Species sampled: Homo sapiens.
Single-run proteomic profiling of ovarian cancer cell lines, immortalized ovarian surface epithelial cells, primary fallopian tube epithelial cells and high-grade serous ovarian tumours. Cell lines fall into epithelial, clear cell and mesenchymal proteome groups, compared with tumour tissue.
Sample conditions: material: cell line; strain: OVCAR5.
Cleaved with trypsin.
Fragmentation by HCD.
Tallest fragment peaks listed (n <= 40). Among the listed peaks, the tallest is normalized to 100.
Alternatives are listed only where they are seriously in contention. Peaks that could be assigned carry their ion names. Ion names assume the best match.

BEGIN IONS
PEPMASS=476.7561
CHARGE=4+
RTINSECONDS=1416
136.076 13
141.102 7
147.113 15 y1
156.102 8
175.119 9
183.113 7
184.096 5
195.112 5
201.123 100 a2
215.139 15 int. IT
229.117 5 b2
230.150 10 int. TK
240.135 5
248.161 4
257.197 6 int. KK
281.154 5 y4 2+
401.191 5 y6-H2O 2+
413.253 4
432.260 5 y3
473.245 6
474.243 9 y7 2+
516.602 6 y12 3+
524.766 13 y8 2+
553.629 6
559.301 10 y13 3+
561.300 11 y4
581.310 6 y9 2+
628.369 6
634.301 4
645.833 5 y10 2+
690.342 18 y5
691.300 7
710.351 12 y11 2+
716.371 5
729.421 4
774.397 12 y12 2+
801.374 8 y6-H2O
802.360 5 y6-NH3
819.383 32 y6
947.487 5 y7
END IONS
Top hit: DIKKEEITKEEEREK
Probability: 0.99
Theoretical neutral mass: 1902.9898 Da; Precursor mass error: +2.9 ppm; Share of listed intensity explained: 75%; Order not fixed by the main ion series: D1-I2, R13-E14